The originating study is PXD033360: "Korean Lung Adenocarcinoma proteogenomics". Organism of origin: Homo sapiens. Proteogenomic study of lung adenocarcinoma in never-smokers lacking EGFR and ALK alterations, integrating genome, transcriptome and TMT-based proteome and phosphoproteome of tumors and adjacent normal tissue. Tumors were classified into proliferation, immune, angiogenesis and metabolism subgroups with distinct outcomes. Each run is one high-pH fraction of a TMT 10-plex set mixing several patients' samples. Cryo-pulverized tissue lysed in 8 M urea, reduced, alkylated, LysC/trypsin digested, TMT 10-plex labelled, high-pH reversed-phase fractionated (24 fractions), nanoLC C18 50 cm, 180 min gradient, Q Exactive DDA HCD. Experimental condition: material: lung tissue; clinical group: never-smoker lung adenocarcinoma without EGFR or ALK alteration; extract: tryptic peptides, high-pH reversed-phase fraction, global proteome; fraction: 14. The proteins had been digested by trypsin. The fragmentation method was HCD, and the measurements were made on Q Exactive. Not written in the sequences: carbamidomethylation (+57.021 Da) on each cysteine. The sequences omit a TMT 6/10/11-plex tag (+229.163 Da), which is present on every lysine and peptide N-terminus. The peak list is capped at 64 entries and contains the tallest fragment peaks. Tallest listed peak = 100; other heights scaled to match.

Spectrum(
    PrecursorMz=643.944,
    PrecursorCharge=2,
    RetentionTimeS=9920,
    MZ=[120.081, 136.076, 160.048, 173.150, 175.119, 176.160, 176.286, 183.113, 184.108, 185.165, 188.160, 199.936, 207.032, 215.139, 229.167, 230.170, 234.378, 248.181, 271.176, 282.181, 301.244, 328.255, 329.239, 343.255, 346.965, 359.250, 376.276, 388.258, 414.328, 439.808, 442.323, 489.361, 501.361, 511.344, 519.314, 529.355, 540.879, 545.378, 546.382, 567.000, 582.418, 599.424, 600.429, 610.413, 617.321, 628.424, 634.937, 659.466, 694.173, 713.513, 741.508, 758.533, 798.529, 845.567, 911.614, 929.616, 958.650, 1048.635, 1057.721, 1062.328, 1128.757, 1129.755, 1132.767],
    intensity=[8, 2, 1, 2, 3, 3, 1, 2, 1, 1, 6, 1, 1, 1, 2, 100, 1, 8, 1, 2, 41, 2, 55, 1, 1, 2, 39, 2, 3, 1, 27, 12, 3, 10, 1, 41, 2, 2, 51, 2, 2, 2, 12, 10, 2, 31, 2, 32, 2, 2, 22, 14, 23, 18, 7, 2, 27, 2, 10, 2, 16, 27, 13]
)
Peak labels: 376.28 (y(1)), 489.36 (y(2)), 546.38 (y(3)), 659.47 (y(4)), 758.53 (y(5)), 845.57 (y(6)), 958.65 (y(7)), 329.24 (b(1)), 442.32 (b(2)), 529.36 (b(3)), 628.42 (b(4)), 741.51 (b(5)), 798.53 (b(6)), 911.61 (b(7)), 359.25 (y(1)-NH3), 511.34 (b(3)-H2O), 610.41 (b(4)-H2O), 301.24 (a(1)), 414.33 (a(2)), 501.36 (a(3)), 600.43 (a(4)), 713.51 (a(5)), 634.94 (p-H2O²⁺), 230.17 (cleaved tag)
Top candidate: VLSVIGLK
Probability: 99%
PTMs: only the fixed ones
Calculated mass: 1285.8739 Da
Share of listed intensity explained: 80%
Bond coverage: 7 of 7
Protein match: Dolichyl pyrophosphate Glc1Man9GlcNAc2 alpha-1,3-glucosyltransferase (ALG8, Q9BVK2)
Location: 295-302
Protein's organism: Homo sapiens
Measured neutral mass: 1285.873 Da